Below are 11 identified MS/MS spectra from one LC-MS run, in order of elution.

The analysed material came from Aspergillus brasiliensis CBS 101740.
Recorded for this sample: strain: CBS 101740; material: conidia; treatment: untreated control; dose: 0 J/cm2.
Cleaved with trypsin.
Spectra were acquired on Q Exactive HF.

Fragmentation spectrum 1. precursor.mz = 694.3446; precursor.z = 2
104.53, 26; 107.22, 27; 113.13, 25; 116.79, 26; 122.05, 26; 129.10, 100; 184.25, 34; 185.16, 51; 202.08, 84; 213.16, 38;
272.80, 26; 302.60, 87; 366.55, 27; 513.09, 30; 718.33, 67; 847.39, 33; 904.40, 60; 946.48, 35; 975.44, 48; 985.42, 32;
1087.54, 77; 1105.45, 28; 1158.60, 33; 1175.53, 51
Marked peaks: 847.39 is y9; 904.40 is y10 +G; 975.44 is y11 +A; 1175.53 is y13 +AE; 213.16 is b2 +IV; 185.16 is a2
Possible identities:
* IVAEAGGPTDGSASR | probable, 90%

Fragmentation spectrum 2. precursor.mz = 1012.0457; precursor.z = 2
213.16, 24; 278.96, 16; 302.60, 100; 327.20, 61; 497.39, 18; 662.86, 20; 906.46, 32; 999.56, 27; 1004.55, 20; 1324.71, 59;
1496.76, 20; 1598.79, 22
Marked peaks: 999.56 is y9; 1324.71 is y12 +PID; 662.86 is y12 2+; 1496.76 is y14 +GD; 213.16 is b2 +IV; 327.20 is b3 +N
Possible identities:
* IVNVTGDPIDERGPVKADK | probable, 90%

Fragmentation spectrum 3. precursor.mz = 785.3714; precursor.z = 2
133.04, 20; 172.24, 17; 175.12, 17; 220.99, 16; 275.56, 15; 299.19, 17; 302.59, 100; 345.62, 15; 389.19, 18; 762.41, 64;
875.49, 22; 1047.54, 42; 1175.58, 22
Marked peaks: 175.12 is y1 +R; 762.41 is y8; 875.49 is y9 +I; 1047.54 is y11 +GD; 133.04 is imm(C(cam))
Possible identities:
* FSC[Carbamidomethyl]QGDIGSGSVTVR | probable, 90%

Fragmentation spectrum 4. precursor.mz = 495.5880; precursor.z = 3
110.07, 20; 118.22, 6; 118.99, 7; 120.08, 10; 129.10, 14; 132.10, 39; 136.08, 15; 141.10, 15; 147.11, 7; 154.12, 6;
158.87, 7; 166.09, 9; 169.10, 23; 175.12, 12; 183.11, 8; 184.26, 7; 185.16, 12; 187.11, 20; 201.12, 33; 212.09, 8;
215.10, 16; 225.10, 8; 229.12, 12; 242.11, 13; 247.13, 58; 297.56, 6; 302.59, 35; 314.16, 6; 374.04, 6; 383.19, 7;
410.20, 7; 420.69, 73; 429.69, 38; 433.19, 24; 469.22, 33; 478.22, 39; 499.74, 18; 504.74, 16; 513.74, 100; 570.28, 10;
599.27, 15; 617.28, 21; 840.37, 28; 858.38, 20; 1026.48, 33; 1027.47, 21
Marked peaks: 132.10 is y1 +L; 247.13 is y2 +D; 225.10 is b2 +HS; 433.19 is b4 +AH; 617.28 is b6 +PS; 858.38 is b9 +PGS; 429.69 is b9 2+; 478.22 is b10 2+ +P; 1026.48 is b11 +A; 513.74 is b11 2+; 570.28 is b12 2+ +L; 229.12 is y2-H2O; 599.27 is b6-H2O; 840.37 is b9-H2O; 420.69 is b9-H2O 2+; 469.22 is b10-H2O 2+; 504.74 is b11-H2O 2+; 141.10 is internal PA-CO; 169.10 is internal PA; 187.11 is internal VD-CO; 215.10 is internal VD; 242.11 is internal SPG; 410.20 is internal PGSPA; 110.07 is imm(H)
Possible identities:
* HSAHPSPGSPALVDL | secure, 99%

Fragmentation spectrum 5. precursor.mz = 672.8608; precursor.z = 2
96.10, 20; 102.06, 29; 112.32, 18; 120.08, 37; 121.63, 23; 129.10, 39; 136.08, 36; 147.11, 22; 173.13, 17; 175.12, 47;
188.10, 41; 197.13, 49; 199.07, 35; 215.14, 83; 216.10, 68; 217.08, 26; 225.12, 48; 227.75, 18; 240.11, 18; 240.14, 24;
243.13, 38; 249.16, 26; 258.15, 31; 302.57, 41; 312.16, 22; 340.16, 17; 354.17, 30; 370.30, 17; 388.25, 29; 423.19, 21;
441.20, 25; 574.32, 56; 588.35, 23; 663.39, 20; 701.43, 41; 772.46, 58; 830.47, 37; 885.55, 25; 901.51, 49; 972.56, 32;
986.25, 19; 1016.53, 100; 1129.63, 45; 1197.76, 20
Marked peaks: 175.12 is y1 +R; 588.35 is y5; 701.43 is y6 +L; 830.47 is y7 +E; 901.51 is y8 +A; 1016.53 is y9 +D; 1129.63 is y10 +L; 216.10 is b2 +NT; 199.07 is b2-NH3; 312.16 is b3-NH3; 188.10 is a2; 102.06 is imm(E)
Possible identities:
* NTLDAELTQIAR | secure, 99%

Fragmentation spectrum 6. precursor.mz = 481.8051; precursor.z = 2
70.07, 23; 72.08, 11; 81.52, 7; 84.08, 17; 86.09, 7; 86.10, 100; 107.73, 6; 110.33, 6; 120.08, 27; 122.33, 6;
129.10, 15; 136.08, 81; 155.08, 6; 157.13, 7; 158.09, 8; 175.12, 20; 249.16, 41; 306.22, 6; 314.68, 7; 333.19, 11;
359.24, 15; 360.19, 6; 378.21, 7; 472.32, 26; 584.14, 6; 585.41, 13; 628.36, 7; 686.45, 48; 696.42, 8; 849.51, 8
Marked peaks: 175.12 is y1 +R; 359.24 is y3 +AL; 472.32 is y4 +I; 585.41 is y5 +L; 686.45 is y6 +T; 849.51 is y7 +Y; 158.09 is y1-NH3; 360.19 is b3-H2O; 249.16 is a2; 86.10 is imm(L/I); 136.08 is imm(Y)
Possible identities:
* LYTLIALR | secure, 99%

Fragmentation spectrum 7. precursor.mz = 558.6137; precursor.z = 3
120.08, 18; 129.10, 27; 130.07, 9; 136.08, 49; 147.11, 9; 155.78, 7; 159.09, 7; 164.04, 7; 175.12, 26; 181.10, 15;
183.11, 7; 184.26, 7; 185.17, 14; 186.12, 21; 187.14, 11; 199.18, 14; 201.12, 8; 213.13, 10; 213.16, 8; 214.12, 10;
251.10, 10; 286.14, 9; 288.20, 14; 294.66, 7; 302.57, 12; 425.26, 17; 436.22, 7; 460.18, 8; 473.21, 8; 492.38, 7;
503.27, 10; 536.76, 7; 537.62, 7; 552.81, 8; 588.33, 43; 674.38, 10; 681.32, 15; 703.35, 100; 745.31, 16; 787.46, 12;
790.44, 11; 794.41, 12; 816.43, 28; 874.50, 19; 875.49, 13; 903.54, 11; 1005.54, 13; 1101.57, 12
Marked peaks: 175.12 is y1 +R; 288.20 is y2 +L; 425.26 is y3 +H; 213.13 is y3 2+; 588.33 is y4 +Y; 294.66 is y4 2+; 703.35 is y5 +D; 816.43 is y6 +I; 1101.57 is y9 +GDL; 460.18 is b4; 745.31 is b7 +LGD; 181.10 is b2-CH4SO; 681.32 is b7-CH4SO; 286.14 is internal LGD; 136.08 is imm(Y)
Possible identities:
* M[Oxidation]PNTLGDLIDYHLR | secure, 99%

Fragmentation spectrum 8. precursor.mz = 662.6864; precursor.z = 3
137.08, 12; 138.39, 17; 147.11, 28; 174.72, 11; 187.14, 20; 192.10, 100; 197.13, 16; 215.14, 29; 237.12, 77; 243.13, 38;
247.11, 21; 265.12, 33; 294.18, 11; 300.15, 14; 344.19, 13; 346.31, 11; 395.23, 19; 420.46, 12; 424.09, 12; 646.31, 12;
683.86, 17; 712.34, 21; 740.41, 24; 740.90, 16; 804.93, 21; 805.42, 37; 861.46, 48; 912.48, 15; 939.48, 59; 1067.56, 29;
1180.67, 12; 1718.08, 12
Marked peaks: 147.11 is y1 +K; 294.18 is y2 +F; 395.23 is y3 +T; 712.34 is y6 +STE; 939.48 is y9 +GAV; 1067.56 is y10 +K; 1180.67 is y11 +L; 683.86 is y13 2+ +EG; 740.41 is y14 2+ +L; 804.93 is y15 2+ +E; 861.46 is y16 2+ +L; 265.12 is b2 +YT; 247.11 is b2-H2O; 237.12 is a2; 187.14 is internal TL-CO; 197.13 is internal TL-H2O; 215.14 is internal TL; 243.13 is internal LE; 300.15 is internal LEG
Possible identities:
* YTLELEGLKGAVSTETFK | secure, 99%

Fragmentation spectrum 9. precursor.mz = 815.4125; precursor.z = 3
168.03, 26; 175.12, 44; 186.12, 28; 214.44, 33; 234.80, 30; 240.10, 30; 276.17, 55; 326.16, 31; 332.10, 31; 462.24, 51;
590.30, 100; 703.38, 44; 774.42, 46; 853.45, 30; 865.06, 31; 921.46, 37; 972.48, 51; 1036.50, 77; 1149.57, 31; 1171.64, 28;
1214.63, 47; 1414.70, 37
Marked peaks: 175.12 is y1 +R; 276.17 is y2 +T; 462.24 is y3 +W; 590.30 is y4 +Q; 703.38 is y5 +I; 774.42 is y6 +A; 921.46 is y7 +M[Oxidation]; 1149.57 is y9 +LD; 972.48 is y8-CH4SO; 240.10 is b2-H2O; 186.12 is internal GK
Possible identities:
* EQGKPLNQASIELDM[Oxidation]AIQWTR | probable, 90%

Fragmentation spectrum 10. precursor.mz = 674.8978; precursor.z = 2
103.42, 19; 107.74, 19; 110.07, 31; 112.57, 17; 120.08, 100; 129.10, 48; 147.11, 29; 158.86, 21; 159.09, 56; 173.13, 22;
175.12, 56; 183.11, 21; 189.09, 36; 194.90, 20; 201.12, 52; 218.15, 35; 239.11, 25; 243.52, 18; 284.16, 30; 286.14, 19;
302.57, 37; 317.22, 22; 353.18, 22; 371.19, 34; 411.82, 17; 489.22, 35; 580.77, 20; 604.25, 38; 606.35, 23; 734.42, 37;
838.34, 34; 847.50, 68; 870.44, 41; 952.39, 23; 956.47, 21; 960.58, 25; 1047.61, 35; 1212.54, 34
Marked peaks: 147.11 is y1 +K; 218.15 is y2 +A; 317.22 is y3 +V; 606.35 is y6 +AFA; 734.42 is y7 +Q; 847.50 is y8 +I; 960.58 is y9 +L; 1047.61 is y10 +S; 189.09 is b2 +TS; 129.10 is y1-H2O; 201.12 is y2-NH3; 284.16 is b3-H2O; 371.19 is b4-H2O; 120.08 is imm(F)
Possible identities:
* TSLSLIQAFAVAK | secure, 99%

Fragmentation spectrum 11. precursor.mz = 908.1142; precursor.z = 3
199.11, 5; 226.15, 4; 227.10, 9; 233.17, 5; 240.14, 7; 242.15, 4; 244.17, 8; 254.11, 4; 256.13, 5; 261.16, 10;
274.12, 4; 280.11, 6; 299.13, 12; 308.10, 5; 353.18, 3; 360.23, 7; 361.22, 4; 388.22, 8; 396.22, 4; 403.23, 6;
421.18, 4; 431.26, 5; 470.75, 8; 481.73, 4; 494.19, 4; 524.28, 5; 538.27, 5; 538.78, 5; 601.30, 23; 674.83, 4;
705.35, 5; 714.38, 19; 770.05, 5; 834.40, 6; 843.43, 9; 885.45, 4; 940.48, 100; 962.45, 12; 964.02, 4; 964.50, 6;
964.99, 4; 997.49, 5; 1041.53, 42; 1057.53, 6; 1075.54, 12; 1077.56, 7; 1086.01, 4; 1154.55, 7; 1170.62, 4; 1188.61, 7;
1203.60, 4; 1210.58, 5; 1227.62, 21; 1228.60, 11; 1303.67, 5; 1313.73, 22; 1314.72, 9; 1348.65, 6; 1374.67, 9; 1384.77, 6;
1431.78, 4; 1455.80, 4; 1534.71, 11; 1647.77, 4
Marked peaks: 601.30 is y6; 714.38 is y7 +I; 843.43 is y8 +E; 940.48 is y9 +P; 470.75 is y9 2+; 1041.53 is y10 +T; 1227.62 is y11 +W; 1374.67 is y12 +F; 1534.71 is y13 +C[Carbamidomethyl]; 1647.77 is y14 +L; 705.35 is b6; 353.18 is b6 2+; 834.40 is b7 +E; 962.45 is b8 +Q; 481.73 is b8 2+; 1075.54 is b9 +L; 538.27 is b9 2+; 1188.61 is b10 +L; 1348.65 is b11 +C[Carbamidomethyl]; 674.83 is b11 2+; 1210.58 is y11-NH3; 396.22 is b4-H2O; 199.11 is b4-NH3 2+; 524.28 is b5-H2O; 1057.53 is b9-H2O; 1170.62 is b10-H2O; 227.10 is internal PE; 242.15 is internal QL; 274.12 is internal LC[Carbamidomethyl]; 280.11 is internal C[Carbamidomethyl]F-CO; 299.13 is internal SNP; 308.10 is internal C[Carbamidomethyl]F; 494.19 is internal C[Carbamidomethyl]FW; 538.78 is b9 2+ isotope
Possible identities:
* EGVKQYEQLLC[Carbamidomethyl]FWTPEIGSNPAR | secure, 99%